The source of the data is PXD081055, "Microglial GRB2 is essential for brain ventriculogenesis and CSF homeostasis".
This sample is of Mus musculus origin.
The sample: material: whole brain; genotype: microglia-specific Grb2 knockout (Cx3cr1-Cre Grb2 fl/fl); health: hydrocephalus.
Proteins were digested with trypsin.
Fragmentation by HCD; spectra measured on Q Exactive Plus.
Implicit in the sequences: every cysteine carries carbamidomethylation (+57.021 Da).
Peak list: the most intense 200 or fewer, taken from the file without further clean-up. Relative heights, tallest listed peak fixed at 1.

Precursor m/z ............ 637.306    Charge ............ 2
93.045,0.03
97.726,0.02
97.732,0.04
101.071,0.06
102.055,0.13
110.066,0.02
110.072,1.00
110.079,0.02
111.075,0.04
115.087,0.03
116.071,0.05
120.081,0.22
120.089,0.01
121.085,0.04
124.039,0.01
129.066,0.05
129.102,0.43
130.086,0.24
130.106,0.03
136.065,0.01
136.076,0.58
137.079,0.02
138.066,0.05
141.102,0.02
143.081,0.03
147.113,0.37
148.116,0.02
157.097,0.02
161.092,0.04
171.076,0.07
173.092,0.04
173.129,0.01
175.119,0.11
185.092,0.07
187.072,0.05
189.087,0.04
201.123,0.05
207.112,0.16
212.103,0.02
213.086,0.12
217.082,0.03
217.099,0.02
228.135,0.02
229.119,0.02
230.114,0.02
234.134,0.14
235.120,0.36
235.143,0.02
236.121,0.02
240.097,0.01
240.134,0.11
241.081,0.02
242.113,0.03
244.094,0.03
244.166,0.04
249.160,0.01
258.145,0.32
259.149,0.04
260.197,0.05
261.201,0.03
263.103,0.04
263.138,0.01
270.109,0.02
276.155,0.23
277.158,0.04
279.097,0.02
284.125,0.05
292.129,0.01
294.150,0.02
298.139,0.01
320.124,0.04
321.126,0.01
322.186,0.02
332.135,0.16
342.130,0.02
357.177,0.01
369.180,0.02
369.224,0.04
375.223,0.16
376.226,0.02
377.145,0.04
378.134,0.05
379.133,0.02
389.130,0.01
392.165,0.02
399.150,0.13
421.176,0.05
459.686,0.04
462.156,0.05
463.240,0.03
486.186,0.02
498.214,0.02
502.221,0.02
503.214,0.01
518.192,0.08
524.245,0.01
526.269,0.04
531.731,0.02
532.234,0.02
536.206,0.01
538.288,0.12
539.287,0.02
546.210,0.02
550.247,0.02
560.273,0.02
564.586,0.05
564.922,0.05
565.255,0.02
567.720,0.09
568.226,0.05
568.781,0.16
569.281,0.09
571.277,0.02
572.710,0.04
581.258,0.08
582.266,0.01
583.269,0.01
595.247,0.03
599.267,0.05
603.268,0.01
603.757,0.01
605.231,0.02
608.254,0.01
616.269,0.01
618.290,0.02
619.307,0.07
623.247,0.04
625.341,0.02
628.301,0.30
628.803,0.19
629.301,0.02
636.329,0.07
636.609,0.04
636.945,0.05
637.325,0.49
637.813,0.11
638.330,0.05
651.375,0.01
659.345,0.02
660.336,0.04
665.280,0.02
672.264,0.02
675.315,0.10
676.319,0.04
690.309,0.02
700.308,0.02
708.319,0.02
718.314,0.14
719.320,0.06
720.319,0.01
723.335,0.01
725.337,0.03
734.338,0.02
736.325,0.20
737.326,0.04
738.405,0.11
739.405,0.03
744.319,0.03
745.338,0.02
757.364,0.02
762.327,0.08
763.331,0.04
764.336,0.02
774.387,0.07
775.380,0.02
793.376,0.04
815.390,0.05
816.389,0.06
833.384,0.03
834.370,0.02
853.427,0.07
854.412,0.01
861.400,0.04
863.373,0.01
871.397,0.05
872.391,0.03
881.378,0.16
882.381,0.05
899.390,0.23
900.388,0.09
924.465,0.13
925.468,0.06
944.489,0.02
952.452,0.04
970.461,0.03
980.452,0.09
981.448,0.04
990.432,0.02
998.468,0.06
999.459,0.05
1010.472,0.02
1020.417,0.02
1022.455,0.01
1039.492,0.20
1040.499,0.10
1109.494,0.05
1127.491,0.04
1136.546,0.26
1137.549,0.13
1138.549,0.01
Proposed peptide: HPDADSLYVEK, 99%
Chemical formula: C56H84N14O20
Cleavages seen: 10 of 10
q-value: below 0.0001
Source protein: Tyrosine--tRNA ligase, cytoplasmic (Yars1, Q91WQ3)
Residues: 381-391
Observed mass: 1272.597 Da
Order taken from the database: none
Explained peaks: 102.055 immonium E, 110.072 immonium H, 111.075 immonium H M+1, 129.102 y1-H2O, 130.086 y1-NH3, 130.106 y1-H2O M+1, 136.076 immonium Y, 137.079 immonium Y M+1, 147.113 y1, 148.116 y1 M+1, 173.129 int(SL-CO), 185.092 int(PD-CO), 187.072 int(DA), 201.123 int(SL), 213.086 int(PD), 229.119 int(VE), 235.120 b2, 235.143 int(YV-CO), 236.121 b2 M+1, 258.145 y2-H2O, 259.149 y2-H2O M+1, 263.138 int(YV), 276.155 y2, 277.158 y2 M+1, 284.125 int(PDA), 332.135 b3-H2O, 375.223 y3, 376.226 y3 M+1, 389.130 int(DADS), 399.150 int(PDAD), 421.176 b4, 518.192 b5-H2O, 536.206 b5, 538.288 y4, 539.287 y4 M+1, 568.781 y10++, 569.281 y10++ M+1, 595.247 a6, 599.267 int(PDADSL), 605.231 b6-H2O, 623.247 b6, 628.301 parent-H2O++, 628.803 parent-H2O++ M+1, 629.301 parent-H2O++ M+2, 651.375 y5, 718.314 b7-H2O, 719.320 b7-H2O M+1, 720.319 b7-H2O M+2, 736.325 b7, 737.326 b7 M+1, 738.405 y6, 739.405 y6 M+1, 853.427 y7, 871.397 a8, 881.378 b8-H2O, 882.381 b8-H2O M+1, 899.390 b8, 900.388 b8 M+1, 924.465 y8, 925.468 y8 M+1, 970.461 a9, 980.452 b9-H2O, 981.448 b9-H2O M+1, 998.468 b9, 1022.455 y9-NH3, 1039.492 y9, 1040.499 y9 M+1, 1109.494 b10-H2O, 1127.491 b10, 1136.546 y10, 1137.549 y10 M+1, 1138.549 y10 M+2